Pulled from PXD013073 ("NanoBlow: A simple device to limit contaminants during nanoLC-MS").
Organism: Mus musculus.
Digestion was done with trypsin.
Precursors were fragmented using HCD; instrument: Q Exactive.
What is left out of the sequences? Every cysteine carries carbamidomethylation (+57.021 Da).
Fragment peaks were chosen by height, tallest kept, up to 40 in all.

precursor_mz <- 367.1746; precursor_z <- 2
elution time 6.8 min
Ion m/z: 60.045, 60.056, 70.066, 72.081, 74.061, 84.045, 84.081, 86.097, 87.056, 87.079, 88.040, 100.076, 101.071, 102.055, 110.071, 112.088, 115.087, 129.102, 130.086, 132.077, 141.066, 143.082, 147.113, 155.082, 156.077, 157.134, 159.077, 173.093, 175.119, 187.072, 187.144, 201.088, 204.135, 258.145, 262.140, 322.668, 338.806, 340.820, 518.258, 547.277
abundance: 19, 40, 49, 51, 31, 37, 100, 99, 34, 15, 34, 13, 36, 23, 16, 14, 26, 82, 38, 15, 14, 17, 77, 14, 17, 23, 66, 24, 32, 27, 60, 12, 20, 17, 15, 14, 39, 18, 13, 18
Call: DADAVDK
Estimated probability: 85%
Alternatives: none
Modifications: none
Chemical formula: C29H48N8O14
Explained intensity: 39%
Backbone bonds with an ion: 3 of 6
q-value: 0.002
From protein: Protein S100-A1 (S100a1, P56565)
Species: Mus musculus
Observed mass: 732.335 Da
Order not shown by the fragments: D1-A2, D3-V5
Peaks accounted for:
  72.08 immonium V
  84.08 immonium K-NH3
  88.04 a1+
  129.10 y1-H2O+
  130.09 y1-NH3+
  147.11 y1+
  159.08 a2+
  187.07 b2+
  262.14 y2+
  547.28 y5+